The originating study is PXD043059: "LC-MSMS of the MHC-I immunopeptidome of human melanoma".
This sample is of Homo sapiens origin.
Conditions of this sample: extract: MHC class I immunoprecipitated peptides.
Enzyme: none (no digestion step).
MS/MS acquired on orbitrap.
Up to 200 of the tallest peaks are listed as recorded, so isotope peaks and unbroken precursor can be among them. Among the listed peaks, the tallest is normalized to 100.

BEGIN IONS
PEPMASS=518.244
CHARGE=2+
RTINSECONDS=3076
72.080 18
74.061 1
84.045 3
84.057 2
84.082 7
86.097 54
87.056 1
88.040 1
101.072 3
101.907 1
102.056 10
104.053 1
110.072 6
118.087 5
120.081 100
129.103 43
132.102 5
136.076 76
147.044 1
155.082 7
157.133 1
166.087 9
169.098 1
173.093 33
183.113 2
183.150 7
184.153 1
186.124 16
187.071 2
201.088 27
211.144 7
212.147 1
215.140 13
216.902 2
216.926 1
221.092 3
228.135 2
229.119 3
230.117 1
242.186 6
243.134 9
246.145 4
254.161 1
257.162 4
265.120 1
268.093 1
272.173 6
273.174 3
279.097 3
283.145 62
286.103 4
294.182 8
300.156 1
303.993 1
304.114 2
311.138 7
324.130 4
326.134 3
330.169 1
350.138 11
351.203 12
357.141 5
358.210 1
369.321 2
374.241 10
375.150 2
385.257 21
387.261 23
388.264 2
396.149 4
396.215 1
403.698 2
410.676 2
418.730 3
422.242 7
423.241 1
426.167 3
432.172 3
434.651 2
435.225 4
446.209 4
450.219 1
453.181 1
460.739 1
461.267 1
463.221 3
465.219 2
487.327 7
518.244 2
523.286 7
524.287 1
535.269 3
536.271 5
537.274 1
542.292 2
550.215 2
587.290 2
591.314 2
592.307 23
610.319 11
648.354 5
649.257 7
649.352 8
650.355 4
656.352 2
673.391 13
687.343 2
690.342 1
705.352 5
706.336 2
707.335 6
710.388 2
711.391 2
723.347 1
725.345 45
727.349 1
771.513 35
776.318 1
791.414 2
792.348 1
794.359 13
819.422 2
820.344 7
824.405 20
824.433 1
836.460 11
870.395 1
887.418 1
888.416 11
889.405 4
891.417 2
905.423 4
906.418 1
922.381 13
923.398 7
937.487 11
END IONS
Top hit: FYDSTAGKF
ID confidence: 99%
Chemical formula: C49H66N10O15; Calculated monoisotopic mass: 1034.4709 Da; Bonds covered: 8 of 8; Organism: Homo sapiens
Annotated peaks: y1 = 166.087; y2 = 294.182; y3 = 351.203; y4 = 422.242; y5 = 523.286; y6 = 610.319; y7 = 725.345; y8 = 888.416; b2 = 311.138; b3 = 426.167; b8 = 870.395; y6-H2O = 592.307; y7-H2O = 707.335; a2 = 283.145; p(2+) = 518.244; int. AGK = 257.162; int. DST-H2O = 286.103; int. DST = 304.114; int. TAGK = 358.210; int. DSTA = 375.150; immonium T = 74.061; immonium K-NH3 = 84.082; immonium D = 88.040; immonium F = 120.081; immonium Y = 136.076; y5 13C = 524.287
Likely co-fragmented peptide: AEYGEIKNI, charge 2, m/z 518.77; its peaks: y1 = 132.102; b2 = 201.088; y2 = 246.145; y3 = 374.241; y4 = 487.327; b5 = 550.215; y6 = 673.391